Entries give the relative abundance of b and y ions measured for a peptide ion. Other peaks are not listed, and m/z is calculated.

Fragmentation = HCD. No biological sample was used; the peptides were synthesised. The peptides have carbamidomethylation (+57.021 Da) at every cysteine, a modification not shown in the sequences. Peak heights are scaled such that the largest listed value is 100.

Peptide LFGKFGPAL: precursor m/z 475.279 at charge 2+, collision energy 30
132.102:10(y1) 261.160:14(b2) 300.192:7(y3) 357.213:6(y4) 374.213:1(b7(2+))
418.737:5(y8(2+)) 504.282:10(y5) 632.377:3(y6) 650.366:2(b6) 689.398:100(y7)
818.456:7(b8) 836.466:48(y8)

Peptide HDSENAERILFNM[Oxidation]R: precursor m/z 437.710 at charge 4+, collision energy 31
175.119:48(y1) 235.088:4(b4(2+)) 253.093:100(b2) 292.109:21(b5(2+)) 292.136:5(y4(2+))
322.154:22(y2) 340.125:48(b3) 436.197:95(y3) 469.168:74(b4) 470.199:78(b8(2+))
483.271:23(y7(2+)) 526.741:60(b9(2+)) 547.792:67(y8(2+)) 583.211:21(b5) 640.332:16(y10(2+))
656.818:5(b11(2+)) 696.350:12(y5)

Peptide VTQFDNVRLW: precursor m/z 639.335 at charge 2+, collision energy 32
201.123:12(b2) 205.097:9(y1) 318.181:7(y2) 329.182:3(b3) 474.282:23(y3)
539.277:2(y8(2+)) 573.351:14(y4) 589.801:2(y9(2+)) 687.394:37(y5) 802.421:52(y6)
949.489:100(y7) 960.490:7(b8) 1077.548:40(y8) 1178.595:10(y9)

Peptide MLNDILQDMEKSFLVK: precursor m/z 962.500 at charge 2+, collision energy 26
147.113:23(y1) 245.132:30(b2) 246.181:43(y2) 359.175:8(b3) 359.265:11(y3)
474.202:85(b4) 506.334:13(y4) 587.286:68(b5) 593.366:21(y5) 669.360:6(y11(2+))
700.370:21(b6) 721.461:26(y6) 725.902:34(y12(2+)) 783.416:27(y13(2+)) 828.428:10(b7)
839.913:9(b14(2+)) 840.437:82(y14(2+)) 850.503:11(y7) 896.979:13(y15(2+)) 943.455:21(b8)
981.544:47(y8) 1096.571:60(y9) 1203.538:8(b10) 1224.629:66(y10) 1331.633:12(b11)
1337.713:100(y11) 1450.797:9(y12)

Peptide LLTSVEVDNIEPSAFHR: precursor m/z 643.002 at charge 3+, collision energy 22
175.119:2(y1) 227.175:39(b2) 312.178:2(y2) 328.223:8(b3) 357.688:20(y6(2+))
415.255:1(b4) 422.209:2(y7(2+)) 459.246:2(y3) 514.324:3(b5) 530.283:2(y4)
535.773:2(y9(2+)) 593.286:4(y10(2+)) 617.315:2(y5) 707.341:26(y12(2+)) 714.368:42(y6)
756.876:13(y13(2+)) 800.392:22(y14(2+)) 843.411:14(y7) 850.916:100(y15(2+)) 857.461:1(b8)
907.458:7(y16(2+)) 956.495:2(y8) 971.504:4(b9) 1070.538:1(y9) 1084.589:2(b10)
1185.565:2(y10) 1213.631:1(b11)

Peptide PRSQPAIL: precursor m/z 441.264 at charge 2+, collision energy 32
132.102:18(y1) 235.130:10(b4(2+)) 245.186:11(y2) 254.161:3(b2) 283.656:45(b5(2+))
319.174:27(b6(2+)) 341.193:2(b3) 375.716:2(b7(2+)) 469.252:67(b4) 566.305:2(b5)
637.342:100(b6) 750.426:19(b7)

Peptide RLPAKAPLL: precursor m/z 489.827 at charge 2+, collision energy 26
132.102:6(y1) 245.186:5(y2) 270.192:6(b2) 319.211:4(b6(2+)) 342.239:67(y3)
367.737:27(b7(2+)) 413.276:14(y4) 424.279:100(b8(2+)) 438.282:6(b4) 566.377:35(b5)
637.414:99(b6) 709.461:4(y7) 822.545:2(y8)

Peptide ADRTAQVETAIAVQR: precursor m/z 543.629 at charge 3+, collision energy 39
175.119:37(y1) 187.071:3(b2) 258.132:4(b5(2+)) 293.687:2(y5(2+)) 303.178:14(y2)
322.162:12(b6(2+)) 343.172:6(b3) 371.696:5(b7(2+)) 402.246:39(y3) 436.217:3(b8(2+))
444.220:6(b4) 473.283:100(y4) 486.741:4(b9(2+)) 515.257:21(b5) 586.367:64(y5)
643.316:87(b6) 657.404:35(y6) 742.384:28(b7) 758.452:46(y7) 871.427:17(b8)
887.495:14(y8) 972.474:5(b9) 986.563:3(y9) 1043.512:9(b10)

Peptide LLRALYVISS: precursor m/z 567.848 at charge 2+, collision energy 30
106.050:10(y1) 193.082:52(y2) 227.175:13(b2) 284.202:4(b5(2+)) 306.166:6(y3)
365.734:4(b6(2+)) 383.277:3(b3) 415.268:10(b7(2+)) 454.314:5(b4) 471.810:1(b8(2+))
515.326:5(b9(2+)) 567.398:3(b5) 730.461:28(b6) 829.529:100(b7) 942.614:59(b8)
1029.646:2(b9)

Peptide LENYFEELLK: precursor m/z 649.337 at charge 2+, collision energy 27
147.113:15(y1) 243.134:61(b2) 260.197:9(y2) 357.177:27(b3) 373.281:5(y3)
471.253:2(y7(2+)) 502.324:13(y4) 520.240:5(b4) 528.274:7(y8(2+)) 631.366:24(y5)
778.435:52(y6) 796.351:4(b6) 925.394:2(b7) 941.498:32(y7) 1055.541:100(y8)
1184.583:20(y9)

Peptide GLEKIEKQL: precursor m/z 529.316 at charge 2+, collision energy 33
132.102:17(y1) 171.113:100(b2) 259.153:3(y4(2+)) 260.160:34(y2) 300.155:23(b3)
379.742:20(y6(2+)) 388.255:41(y3) 399.740:5(b7(2+)) 428.250:24(b4) 444.263:23(y7(2+))
463.769:72(b8(2+)) 500.806:7(y8(2+)) 517.298:34(y4) 541.334:82(b5) 630.382:33(y5)
670.377:80(b6) 758.477:43(y6) 798.472:51(b7) 887.520:35(y7) 926.531:7(b8)

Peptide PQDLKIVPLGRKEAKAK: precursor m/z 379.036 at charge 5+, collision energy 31
147.113:33(y1) 209.145:10(y4(2+)) 218.150:25(y2) 226.119:24(b2) 291.666:2(b5(2+))
334.214:8(y9(3+)) 341.146:98(b3) 346.245:5(y3) 348.208:8(b6(2+)) 366.565:46(y10(3+))
397.742:16(b7(2+)) 399.587:2(y11(3+)) 417.282:5(y4) 444.275:45(y8(2+)) 446.269:1(b8(2+))
454.230:18(b4) 479.980:2(y13(3+)) 500.817:44(y9(2+)) 549.343:100(y10(2+)) 582.325:12(b5)
598.877:9(y11(2+)) 655.419:4(y12(2+)) 674.420:2(y6) 695.409:4(b6) 887.542:2(y8)